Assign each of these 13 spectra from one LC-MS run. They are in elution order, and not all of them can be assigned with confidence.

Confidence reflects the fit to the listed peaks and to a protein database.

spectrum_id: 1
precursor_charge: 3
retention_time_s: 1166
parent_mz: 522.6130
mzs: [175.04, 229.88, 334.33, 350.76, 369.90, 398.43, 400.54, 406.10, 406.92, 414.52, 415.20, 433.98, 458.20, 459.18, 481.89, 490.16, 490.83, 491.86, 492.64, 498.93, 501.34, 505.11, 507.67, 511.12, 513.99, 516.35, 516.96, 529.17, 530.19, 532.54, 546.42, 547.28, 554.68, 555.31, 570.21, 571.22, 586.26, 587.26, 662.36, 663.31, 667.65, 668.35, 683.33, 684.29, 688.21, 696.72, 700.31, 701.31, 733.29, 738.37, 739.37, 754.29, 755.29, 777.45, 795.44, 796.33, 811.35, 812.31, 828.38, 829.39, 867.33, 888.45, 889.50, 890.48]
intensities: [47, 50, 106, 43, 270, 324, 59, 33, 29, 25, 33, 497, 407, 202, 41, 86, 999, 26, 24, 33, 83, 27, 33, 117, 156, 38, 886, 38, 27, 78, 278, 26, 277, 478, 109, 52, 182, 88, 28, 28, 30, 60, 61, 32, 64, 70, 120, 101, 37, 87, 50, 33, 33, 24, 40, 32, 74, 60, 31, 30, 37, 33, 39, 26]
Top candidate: (+229.16)-GP(+15.99)P(+15.99)GPAGANGAP(+15.99)GLR
Confidence in the match: medium
Lower-ranked matches: none
Peak identities: [(175.04, "y1 +R"), (458.20, "y4 +P(+15.99)GL"), (529.17, "y5 +A"), (586.26, "y6 +G"), (700.31, "y7 +N"), (350.76, "y7++"), (828.38, "y9 +GA"), (570.21, "b4"), (334.33, "b5++ +P"), (738.37, "b6 +A"), (369.90, "b6++"), (795.44, "b7 +G"), (398.43, "b7++"), (433.98, "b8++ +A"), (490.83, "b9++ +N"), (554.68, "b11++ +GA"), (571.22, "b4 13C"), (587.26, "y6 13C"), (739.37, "b6 13C")]

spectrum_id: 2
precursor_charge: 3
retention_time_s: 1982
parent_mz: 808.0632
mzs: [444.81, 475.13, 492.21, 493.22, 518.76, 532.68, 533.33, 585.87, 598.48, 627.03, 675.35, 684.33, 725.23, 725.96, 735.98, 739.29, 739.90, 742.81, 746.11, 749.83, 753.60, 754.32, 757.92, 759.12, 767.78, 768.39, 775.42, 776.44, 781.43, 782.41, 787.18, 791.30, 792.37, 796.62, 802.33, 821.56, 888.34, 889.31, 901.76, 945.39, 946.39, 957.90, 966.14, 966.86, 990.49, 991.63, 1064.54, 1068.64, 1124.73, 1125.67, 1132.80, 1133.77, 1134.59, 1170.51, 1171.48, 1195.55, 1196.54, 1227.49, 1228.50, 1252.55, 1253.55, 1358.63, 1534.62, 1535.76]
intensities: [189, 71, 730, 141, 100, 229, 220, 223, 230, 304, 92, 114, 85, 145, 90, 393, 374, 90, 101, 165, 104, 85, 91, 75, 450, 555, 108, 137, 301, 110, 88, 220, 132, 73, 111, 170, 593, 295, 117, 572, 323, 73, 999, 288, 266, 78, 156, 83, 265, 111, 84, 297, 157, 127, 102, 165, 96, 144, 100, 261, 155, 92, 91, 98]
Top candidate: (+229.16)-RGPP(+15.99)GAPGEMGPQGPP(+15.99)GEP(+15.99)GFR
Confidence in the match: low
Lower-ranked matches: none
Peak identities: [(492.21, "y4"), (791.30, "y7 +P(+15.99)GE"), (888.34, "y8 +P"), (444.81, "y8++"), (945.39, "y9 +G"), (1170.51, "y11 +PQ"), (585.87, "y11++"), (1227.49, "y12 +G"), (1358.63, "y13 +M"), (821.56, "y16++ +PGE"), (990.49, "y20++"), (781.43, "b6"), (1064.54, "b9 +PGE"), (532.68, "b9++"), (1195.55, "b10 +M"), (598.48, "b10++"), (1252.55, "b11 +G"), (627.03, "b11++"), (675.35, "b12++ +P"), (739.29, "b13++ +Q"), (1534.62, "b14 +G"), (767.78, "b14++"), (966.14, "b18++"), (1124.73, "b21++ +P(+15.99)GF"), (475.13, "y4-NH3"), (957.90, "b18-NH3++"), (802.33, "precursor-H2O+++"), (493.22, "y4 13C"), (782.41, "b6 13C"), (792.37, "y7 13C"), (889.31, "y8 13C"), (946.39, "y9 13C"), (1171.48, "y11 13C"), (1196.54, "b10 13C"), (1228.50, "y12 13C"), (1253.55, "b11 13C"), (1535.76, "b14 13C")]

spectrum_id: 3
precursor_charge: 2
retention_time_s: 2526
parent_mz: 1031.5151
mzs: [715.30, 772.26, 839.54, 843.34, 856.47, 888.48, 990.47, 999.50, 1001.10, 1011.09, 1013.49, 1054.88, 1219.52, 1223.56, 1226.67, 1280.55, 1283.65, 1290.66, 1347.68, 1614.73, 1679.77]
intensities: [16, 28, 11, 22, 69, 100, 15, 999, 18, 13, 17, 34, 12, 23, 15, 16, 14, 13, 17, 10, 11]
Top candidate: (+229.16)-GPP(+15.99)GPMGPP(+15.99)GLAGPP(+15.99)GESGR
Confidence in the match: very low
Lower-ranked matches: (+229.16)-GPPGPM(+15.99)GPP(+15.99)GLAGPP(+15.99)GESGR (very low)
Positional isomers that this scan does not fully resolve.
Peak identities (top candidate): [(715.30, "y7"), (772.26, "y8 +G"), (843.34, "y9 +A"), (1223.56, "y13"), (888.48, "y19++"), (1290.66, "b12"), (1347.68, "b13 +G"), (1614.73, "b16 +PP(+15.99)G")]

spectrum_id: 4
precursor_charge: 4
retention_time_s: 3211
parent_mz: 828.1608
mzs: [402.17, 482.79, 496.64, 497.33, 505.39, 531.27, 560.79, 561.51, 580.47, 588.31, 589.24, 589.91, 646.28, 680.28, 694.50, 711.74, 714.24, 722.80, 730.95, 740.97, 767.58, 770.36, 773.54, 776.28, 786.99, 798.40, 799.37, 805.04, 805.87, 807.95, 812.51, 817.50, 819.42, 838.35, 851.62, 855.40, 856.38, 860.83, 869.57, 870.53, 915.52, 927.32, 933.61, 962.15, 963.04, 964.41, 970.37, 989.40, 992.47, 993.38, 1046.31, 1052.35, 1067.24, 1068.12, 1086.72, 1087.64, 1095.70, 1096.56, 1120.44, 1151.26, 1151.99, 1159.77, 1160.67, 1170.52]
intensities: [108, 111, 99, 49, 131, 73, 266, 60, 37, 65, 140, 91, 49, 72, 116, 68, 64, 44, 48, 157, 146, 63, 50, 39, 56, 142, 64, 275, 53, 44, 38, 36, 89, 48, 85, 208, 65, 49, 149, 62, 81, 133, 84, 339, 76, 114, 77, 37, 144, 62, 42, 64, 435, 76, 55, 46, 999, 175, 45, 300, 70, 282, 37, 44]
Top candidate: (+229.16)-GDEGPIGHQGPIGQEGAPGRPGSP(+15.99)GLP(+15.99)GMP(+15.99)GR
Confidence in the match: very low
Lower-ranked matches: (+229.16)-GDEGPIGHQGPIGQEGAPGRP(+15.99)GSPGLP(+15.99)GMP(+15.99)GR (very low); (+229.16)-GDEGPIGHQGPIGQEGAPGRPGSP(+15.99)GLP(+15.99)GM(+15.99)PGR (very low); (+229.16)-GDEGPIGHQGPIGQEGAPGRPGSP(+15.99)GLPGM(+15.99)P(+15.99)GR (very low)
Positional isomers that this scan does not fully resolve.
Peak identities (top candidate): [(646.28, "y6"), (1170.52, "y12"), (776.28, "y16++"), (805.04, "y17++ +G"), (869.57, "y18++ +E"), (933.61, "y19++ +Q"), (962.15, "y20++ +G"), (1067.24, "y22++ +PI"), (1095.70, "y23++ +G"), (1159.77, "y24++ +Q"), (819.42, "y25+++ +H"), (927.32, "y29+++"), (402.17, "b2 +(+229.16)-GD"), (531.27, "b3 +E"), (588.31, "b4 +G"), (798.40, "b6 +PI"), (855.40, "b7 +G"), (496.64, "b8++ +H"), (1120.44, "b9 +Q"), (560.79, "b9++"), (589.24, "b10++ +G"), (694.50, "b12++ +PI"), (851.62, "b15++ +GQE"), (915.52, "b17++ +GA"), (767.58, "y16-H2O++ or y24-H2O+++"), (992.47, "b8 or b19++"), (856.38, "b7 13C")]

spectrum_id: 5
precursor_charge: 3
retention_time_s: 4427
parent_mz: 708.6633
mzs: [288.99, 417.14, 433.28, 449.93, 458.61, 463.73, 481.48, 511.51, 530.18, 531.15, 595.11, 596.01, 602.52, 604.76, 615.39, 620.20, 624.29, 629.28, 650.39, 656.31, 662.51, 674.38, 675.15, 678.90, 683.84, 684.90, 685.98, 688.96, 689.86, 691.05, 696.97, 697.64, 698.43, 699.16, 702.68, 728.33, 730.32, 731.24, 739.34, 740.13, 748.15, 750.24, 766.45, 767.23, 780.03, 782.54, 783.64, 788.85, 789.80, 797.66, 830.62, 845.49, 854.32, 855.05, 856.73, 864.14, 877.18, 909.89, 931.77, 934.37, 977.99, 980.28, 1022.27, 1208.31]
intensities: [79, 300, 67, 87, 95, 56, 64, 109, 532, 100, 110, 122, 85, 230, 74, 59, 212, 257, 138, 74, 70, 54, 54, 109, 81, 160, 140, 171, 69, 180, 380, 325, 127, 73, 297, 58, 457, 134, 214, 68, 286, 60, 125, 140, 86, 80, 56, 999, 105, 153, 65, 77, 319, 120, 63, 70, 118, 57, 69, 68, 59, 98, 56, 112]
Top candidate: (+229.16)-C(+57.02)DMNTENGGWTVIQNR
Confidence in the match: high
Lower-ranked matches: none
Mass error: -2.2 ppm
Peak identities: [(288.99, "y2 +NR"), (417.14, "y3 +Q"), (530.18, "y4 +I"), (629.28, "y5 +V"), (730.32, "y6 +T"), (458.61, "y7++ +W"), (750.24, "b4"), (980.28, "b6 +TE"), (1208.31, "b9 +NGG"), (604.76, "b9++"), (697.64, "b10++ +W"), (748.15, "b11++ +T"), (797.66, "b12++ +V"), (854.32, "b13++ +I"), (678.90, "y12-H2O++"), (688.96, "b10-H2O++"), (739.34, "b11-H2O++"), (788.85, "b12-H2O++"), (845.49, "b13-H2O++"), (702.68, "precursor-H2O+++"), (531.15, "y4 13C"), (731.24, "y6 13C")]

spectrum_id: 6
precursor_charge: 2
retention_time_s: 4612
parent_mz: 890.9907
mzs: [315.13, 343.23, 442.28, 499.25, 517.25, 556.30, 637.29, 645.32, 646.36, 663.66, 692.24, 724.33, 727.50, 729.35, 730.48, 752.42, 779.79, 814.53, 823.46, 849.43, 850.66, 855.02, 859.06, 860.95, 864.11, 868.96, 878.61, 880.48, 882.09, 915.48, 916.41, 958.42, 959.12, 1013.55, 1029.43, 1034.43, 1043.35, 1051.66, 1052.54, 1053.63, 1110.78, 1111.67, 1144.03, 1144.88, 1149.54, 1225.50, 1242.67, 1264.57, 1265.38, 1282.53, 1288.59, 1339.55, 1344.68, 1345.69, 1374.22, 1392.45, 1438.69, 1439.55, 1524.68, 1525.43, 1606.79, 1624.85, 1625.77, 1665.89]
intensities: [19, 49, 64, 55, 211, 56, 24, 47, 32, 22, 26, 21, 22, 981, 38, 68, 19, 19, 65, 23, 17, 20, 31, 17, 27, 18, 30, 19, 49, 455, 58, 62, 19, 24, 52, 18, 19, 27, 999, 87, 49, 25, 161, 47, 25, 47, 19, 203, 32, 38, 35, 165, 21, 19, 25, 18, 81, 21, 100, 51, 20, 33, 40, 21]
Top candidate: (+229.16)-LVGGPVAGGDPN(+0.98)QTIR
Confidence in the match: high
Lower-ranked matches: none
Mass error: -0.8 ppm
Peak identities: [(517.25, "y4"), (729.35, "y6 +PN(+0.98)"), (958.42, "y9 +GGD"), (1029.43, "y10 +A"), (1225.50, "y12 +PV"), (1282.53, "y13 +G"), (1339.55, "y14 +G"), (1438.69, "y15 +V"), (343.23, "b1 +(+229.16)-L"), (442.28, "b2 +V"), (556.30, "b4 +GG"), (752.42, "b6 +PV"), (823.46, "b7 +A"), (880.48, "b8 +G"), (1052.54, "b10 +GD"), (1149.54, "b11 +P"), (1264.57, "b12 +N(+0.98)"), (1606.79, "b15 +QTI"), (882.09, "precursor-H2O++"), (730.48, "y6 13C"), (1053.63, "b10 13C"), (1265.38, "b12 13C"), (1439.55, "y15 13C")]

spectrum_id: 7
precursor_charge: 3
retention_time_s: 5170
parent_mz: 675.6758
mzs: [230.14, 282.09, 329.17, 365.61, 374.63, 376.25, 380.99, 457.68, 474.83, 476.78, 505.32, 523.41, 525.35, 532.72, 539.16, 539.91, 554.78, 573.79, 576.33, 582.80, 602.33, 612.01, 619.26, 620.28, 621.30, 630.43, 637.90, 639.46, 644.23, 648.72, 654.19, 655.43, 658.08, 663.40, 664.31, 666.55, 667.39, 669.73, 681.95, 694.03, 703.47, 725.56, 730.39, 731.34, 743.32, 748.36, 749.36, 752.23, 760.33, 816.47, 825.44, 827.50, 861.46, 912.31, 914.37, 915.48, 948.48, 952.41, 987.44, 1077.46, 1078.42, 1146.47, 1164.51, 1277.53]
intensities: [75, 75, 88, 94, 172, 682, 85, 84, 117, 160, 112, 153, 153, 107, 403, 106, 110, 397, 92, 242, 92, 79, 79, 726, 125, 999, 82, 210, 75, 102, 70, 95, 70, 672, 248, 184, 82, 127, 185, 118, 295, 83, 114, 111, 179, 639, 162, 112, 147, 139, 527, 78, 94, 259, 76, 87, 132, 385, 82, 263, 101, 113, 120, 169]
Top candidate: (+229.16)-C(+57.02)IC(+57.02)PPGYSLQN(+0.98)EK(+229.16)
Confidence in the match: fairly high
Lower-ranked matches: (+229.16)-C(+57.02)IC(+57.02)PPGYSLQ(+0.98)NEK(+229.16) (very low)
Positional isomers that this scan does not fully resolve.
Mass error: -2.8 ppm
Peak identities (top candidate): [(376.25, "y1 +K(+229.16)"), (505.32, "y2 +E"), (620.28, "y3 +N(+0.98)"), (748.36, "y4 +Q"), (374.63, "y4++"), (861.46, "y5 +L"), (948.48, "y6 +S"), (474.83, "y6++"), (681.95, "y10++"), (663.40, "b3 +(+229.16)-C(+57.02)IC(+57.02)"), (760.33, "b4 +P"), (914.37, "b6 +PG"), (457.68, "b6++"), (1077.46, "b7 +Y"), (539.16, "b7++"), (1164.51, "b8 +S"), (582.80, "b8++"), (1277.53, "b9 +L"), (639.46, "b9++"), (703.47, "b10++ +Q"), (825.44, "b12++ +N(+0.98)E"), (602.33, "y3-H2O"), (730.39, "y4-H2O"), (1146.47, "b8-H2O"), (573.79, "b8-H2O++"), (630.43, "b9-H2O++"), (816.47, "b12-H2O++"), (669.73, "precursor-H2O+++"), (621.30, "y3 13C"), (664.31, "b3 13C"), (749.36, "y4 13C"), (1078.42, "b7 13C")]

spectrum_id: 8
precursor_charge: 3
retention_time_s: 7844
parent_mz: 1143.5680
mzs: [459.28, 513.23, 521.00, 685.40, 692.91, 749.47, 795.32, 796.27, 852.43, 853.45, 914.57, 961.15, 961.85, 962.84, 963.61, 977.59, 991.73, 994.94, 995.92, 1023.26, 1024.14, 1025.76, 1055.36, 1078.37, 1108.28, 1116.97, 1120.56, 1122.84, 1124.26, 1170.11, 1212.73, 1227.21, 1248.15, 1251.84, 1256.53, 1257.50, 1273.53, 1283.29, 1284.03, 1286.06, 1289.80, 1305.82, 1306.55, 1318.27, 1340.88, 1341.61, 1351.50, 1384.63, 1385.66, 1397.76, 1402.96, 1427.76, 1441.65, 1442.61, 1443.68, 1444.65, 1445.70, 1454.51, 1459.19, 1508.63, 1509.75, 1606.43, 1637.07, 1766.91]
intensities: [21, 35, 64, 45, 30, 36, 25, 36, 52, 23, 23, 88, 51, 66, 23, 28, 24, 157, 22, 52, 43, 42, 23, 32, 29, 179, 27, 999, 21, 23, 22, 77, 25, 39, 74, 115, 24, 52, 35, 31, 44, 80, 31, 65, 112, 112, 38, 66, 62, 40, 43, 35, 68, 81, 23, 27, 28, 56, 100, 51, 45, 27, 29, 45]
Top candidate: (+229.16)-GPEGPQGPP(+15.99)GHQGPP(+15.99)GPDEC(+57.02)EILDIIM(+15.99)K(+229.16)
Confidence in the match: very low
Lower-ranked matches: none
Peak identities: [(749.47, "y4"), (977.59, "y6 +LD"), (994.94, "y15++"), (1459.19, "y25++"), (513.23, "b3 +(+229.16)-GPE"), (795.32, "b6 +GPQ"), (852.43, "b7 +G"), (1256.53, "b11"), (1384.63, "b12 +Q"), (692.91, "b12++"), (1441.65, "b13 +G"), (961.15, "b18++"), (1170.11, "b21++ +EC(+57.02)E"), (1283.29, "b23++ +IL"), (1340.88, "b24++ +D"), (1444.65, "b26-H2O++"), (853.45, "b7 13C"), (1385.66, "b12 13C")]

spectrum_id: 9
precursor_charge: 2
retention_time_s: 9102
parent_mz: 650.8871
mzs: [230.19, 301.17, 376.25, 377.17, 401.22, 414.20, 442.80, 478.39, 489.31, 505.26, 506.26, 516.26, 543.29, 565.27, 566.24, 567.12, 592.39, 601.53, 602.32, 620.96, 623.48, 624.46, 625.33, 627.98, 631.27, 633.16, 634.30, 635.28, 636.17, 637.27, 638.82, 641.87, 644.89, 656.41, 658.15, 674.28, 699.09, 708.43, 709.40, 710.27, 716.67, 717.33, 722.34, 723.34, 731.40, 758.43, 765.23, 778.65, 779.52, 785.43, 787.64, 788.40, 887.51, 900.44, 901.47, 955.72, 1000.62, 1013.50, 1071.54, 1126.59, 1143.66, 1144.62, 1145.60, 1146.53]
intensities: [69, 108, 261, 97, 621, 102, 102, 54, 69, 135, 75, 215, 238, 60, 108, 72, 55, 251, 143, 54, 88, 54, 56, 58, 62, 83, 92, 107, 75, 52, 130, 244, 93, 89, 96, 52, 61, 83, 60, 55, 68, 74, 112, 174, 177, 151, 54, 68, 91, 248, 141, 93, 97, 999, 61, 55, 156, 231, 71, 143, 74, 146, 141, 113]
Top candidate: (+229.16)-AIELEDLLR
Confidence in the match: high
Lower-ranked matches: none
Mass error: -0.4 ppm
Peak identities: [(401.22, "y3 +LLR"), (516.26, "y4 +D"), (758.43, "y6 +LE"), (887.51, "y7 +E"), (1000.62, "y8 +I"), (301.17, "b1 +(+229.16)-A"), (414.20, "b2 +I"), (543.29, "b3 +E"), (656.41, "b4 +L"), (785.43, "b5 +E"), (900.44, "b6 +D"), (1013.50, "b7 +L"), (1126.59, "b8 +L"), (641.87, "precursor-H2O++"), (901.47, "b6 13C")]

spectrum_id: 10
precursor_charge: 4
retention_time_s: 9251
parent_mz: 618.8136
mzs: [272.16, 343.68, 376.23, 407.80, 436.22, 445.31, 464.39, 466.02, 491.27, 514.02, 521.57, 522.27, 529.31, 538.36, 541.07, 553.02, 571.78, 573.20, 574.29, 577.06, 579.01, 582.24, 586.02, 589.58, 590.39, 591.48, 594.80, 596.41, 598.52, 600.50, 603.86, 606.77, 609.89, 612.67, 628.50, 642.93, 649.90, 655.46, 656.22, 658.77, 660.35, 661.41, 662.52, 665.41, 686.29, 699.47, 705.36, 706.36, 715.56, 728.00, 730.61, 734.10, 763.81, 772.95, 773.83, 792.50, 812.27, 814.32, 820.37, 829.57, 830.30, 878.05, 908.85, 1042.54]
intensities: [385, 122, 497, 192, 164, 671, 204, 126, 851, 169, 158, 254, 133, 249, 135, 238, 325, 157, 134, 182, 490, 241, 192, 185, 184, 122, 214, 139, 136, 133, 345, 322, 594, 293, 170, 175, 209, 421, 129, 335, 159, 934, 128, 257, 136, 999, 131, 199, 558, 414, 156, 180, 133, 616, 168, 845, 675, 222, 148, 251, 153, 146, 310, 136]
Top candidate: (+229.16)-MPDLQLDWTFEEPPRDPR via the M+1 peak
Confidence in the match: fairly high
Lower-ranked matches: none
Peak identities: [(272.16, "y2 +PR"), (571.78, "y9++"), (715.56, "y11++ +WT"), (772.95, "y12++ +D"), (829.57, "y13++ +L"), (573.20, "b3 +(+229.16)-MPD"), (686.29, "b4 +L"), (814.32, "b5 +Q"), (1042.54, "b7 +LD"), (665.41, "b9++ +WT")]

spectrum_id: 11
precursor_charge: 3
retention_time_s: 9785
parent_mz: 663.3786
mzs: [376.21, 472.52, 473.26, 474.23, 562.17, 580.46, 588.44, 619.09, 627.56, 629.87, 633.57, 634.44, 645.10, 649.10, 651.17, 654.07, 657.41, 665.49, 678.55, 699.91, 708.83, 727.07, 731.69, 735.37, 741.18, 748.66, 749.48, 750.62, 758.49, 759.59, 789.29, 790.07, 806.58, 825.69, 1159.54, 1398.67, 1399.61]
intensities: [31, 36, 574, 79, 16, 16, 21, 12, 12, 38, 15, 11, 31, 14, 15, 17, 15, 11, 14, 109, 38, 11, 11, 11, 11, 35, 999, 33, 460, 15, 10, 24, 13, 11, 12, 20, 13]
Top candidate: LQEGQTLEFLVASVPK(+229.16)
Confidence in the match: fairly high
Lower-ranked matches: none
Mass error: -2.7 ppm
Peak identities: [(376.21, "y1 +K(+229.16)"), (473.26, "y2 +P"), (1159.54, "b10"), (629.87, "b11++ +V"), (708.83, "b13++ +AS"), (758.49, "b14++ +V"), (1398.67, "b13-H2O"), (699.91, "b13-H2O++"), (749.48, "b14-H2O++"), (474.23, "y2 13C"), (1399.61, "b13-H2O 13C")]

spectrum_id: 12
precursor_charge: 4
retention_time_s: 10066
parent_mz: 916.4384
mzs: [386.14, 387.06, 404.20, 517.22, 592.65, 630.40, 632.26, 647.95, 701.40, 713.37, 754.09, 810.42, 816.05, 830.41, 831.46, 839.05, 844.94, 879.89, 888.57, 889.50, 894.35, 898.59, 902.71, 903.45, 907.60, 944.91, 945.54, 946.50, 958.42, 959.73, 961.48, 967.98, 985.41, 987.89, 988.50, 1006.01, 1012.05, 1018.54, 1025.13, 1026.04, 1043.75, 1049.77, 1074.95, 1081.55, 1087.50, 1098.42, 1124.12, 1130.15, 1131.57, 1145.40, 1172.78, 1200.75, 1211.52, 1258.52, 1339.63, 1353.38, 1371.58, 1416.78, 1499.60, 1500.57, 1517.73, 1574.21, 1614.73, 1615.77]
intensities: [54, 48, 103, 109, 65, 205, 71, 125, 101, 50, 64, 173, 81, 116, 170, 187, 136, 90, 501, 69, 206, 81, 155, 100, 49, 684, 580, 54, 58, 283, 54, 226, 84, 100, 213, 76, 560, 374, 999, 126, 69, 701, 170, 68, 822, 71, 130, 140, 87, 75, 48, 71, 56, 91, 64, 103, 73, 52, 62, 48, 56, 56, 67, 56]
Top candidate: (+229.16)-APDAGGC(+57.02)LHADPDLGVLC(+57.02)PTGC(+57.02)QLQEALLQQE
Confidence in the match: fairly high
Lower-ranked matches: none
Mass error: -3.6 ppm
Peak identities: [(404.20, "y3 +QQE"), (517.22, "y4 +L"), (630.40, "y5 +L"), (701.40, "y6 +A"), (830.41, "y7 +E"), (958.42, "y8 +Q"), (1416.78, "y12"), (1517.73, "y13 +T"), (1614.73, "y14 +P"), (647.95, "b11++"), (754.09, "b13++ +PD"), (810.42, "b14++ +L"), (839.05, "b15++ +G"), (888.57, "b16++ +V"), (944.91, "b17++ +L"), (1025.13, "b18++ +C(+57.02)"), (1124.12, "b20++ +PT"), (1353.38, "b24++"), (386.14, "y3-H2O"), (1499.60, "y13-H2O"), (1500.57, "y13-H2O 13C"), (1615.77, "y14 13C")]

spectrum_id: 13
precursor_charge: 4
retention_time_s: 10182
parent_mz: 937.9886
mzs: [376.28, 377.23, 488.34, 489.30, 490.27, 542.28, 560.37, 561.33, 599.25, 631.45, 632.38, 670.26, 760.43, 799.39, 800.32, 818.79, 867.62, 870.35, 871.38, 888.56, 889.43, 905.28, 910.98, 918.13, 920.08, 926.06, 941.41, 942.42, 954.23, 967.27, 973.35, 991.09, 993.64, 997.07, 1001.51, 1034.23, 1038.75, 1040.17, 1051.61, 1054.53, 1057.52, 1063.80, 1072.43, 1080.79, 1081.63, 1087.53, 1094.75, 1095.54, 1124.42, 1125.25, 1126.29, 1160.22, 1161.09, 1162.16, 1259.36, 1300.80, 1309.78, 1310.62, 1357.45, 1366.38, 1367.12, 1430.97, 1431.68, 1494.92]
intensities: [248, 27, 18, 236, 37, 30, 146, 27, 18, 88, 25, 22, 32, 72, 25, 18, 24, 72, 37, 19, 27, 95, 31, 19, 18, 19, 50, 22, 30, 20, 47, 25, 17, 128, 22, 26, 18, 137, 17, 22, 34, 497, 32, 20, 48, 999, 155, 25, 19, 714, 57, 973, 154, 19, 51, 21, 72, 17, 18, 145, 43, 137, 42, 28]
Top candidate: (+229.16)-QAEAFLNNQEYVLAHTEMPTTLEGAEAAIK(+229.16) via the M+1 peak
Confidence in the match: fairly high
Lower-ranked matches: none
Peak identities: [(376.28, "y1 +K(+229.16)"), (489.30, "y2 +I"), (560.37, "y3 +A"), (631.45, "y4 +A"), (760.43, "y5 +E"), (888.56, "y7 +GA"), (889.43, "b6"), (1094.75, "b17++"), (1160.22, "b18++ +M"), (1259.36, "b20++ +PT"), (1309.78, "b21++ +T"), (1366.38, "b22++ +L"), (1430.97, "b23++ +E"), (1494.92, "b25++ +GA"), (542.28, "y3-H2O"), (1300.80, "b21-H2O++"), (377.23, "y1 13C"), (490.27, "y2 13C"), (561.33, "y3 13C"), (632.38, "y4 13C")]

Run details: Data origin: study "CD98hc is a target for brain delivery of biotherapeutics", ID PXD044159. organism=Homo sapiens. Digestion of the proteins employed trypsin. Data were collected with CID fragmentation on Orbitrap Fusion. The fragment scans are low resolution (about ±0.5 m/z).